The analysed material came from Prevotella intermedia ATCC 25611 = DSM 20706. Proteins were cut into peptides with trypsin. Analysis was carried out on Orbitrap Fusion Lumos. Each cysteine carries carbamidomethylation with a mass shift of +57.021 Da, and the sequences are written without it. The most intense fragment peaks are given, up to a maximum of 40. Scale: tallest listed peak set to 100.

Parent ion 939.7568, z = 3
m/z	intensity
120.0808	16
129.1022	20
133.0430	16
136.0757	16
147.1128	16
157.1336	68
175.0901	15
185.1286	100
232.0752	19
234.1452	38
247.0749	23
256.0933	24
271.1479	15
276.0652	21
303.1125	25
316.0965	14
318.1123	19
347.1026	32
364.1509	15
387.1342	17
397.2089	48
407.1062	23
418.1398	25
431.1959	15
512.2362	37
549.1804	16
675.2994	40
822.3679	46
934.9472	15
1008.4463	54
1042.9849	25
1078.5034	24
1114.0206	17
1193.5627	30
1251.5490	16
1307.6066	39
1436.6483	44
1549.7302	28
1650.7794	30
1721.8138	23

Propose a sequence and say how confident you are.
IAMDCAASEFATLENGKWFYDYSK (confidence 0.99)

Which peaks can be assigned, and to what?
147.1128 (y(1)); 234.1452 (y(2)); 397.2089 (y(3)); 512.2362 (y(4)); 675.2994 (y(5)); 822.3679 (y(6)); 1008.4463 (y(7)); 1193.5627 (y(9)); 1307.6066 (y(10)); 1436.6483 (y(11)); 1549.7302 (y(12)); 1650.7794 (y(13)); 1721.8138 (y(14)); 934.9472 (y(15)^2); 1042.9849 (y(17)^2); 1078.5034 (y(18)^2); 1114.0206 (y(19)^2); 1251.5490 (y(21)^2); 185.1286 (b(2)); 431.1959 (b(4)); 129.1022 (y(1)-H2O); 157.1336 (a(2)); 232.0752 (internal CA); 247.0749 (internal MD); 276.0652 (internal DC); 303.1125 (internal CAA); 318.1123 (internal AMD); 347.1026 (internal DCA); 364.1509 (internal SEF); 407.1062 (internal MDC); 418.1398 (internal DCAA); 120.0808 (imm(F)); 133.0430 (imm(C(cam))); 136.0757 (imm(Y))

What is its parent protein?
Enolase (eno, A0A2A6EF08), residues 238 to 261.

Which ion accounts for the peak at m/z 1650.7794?
That peak, m/z 1650.7794, is y(13): the last 13 residues (TLENGKWFYDYSK), charge 1+.

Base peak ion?
mz=185.1286; ion=b(2); description=the first 2 residues (IA), charge 1+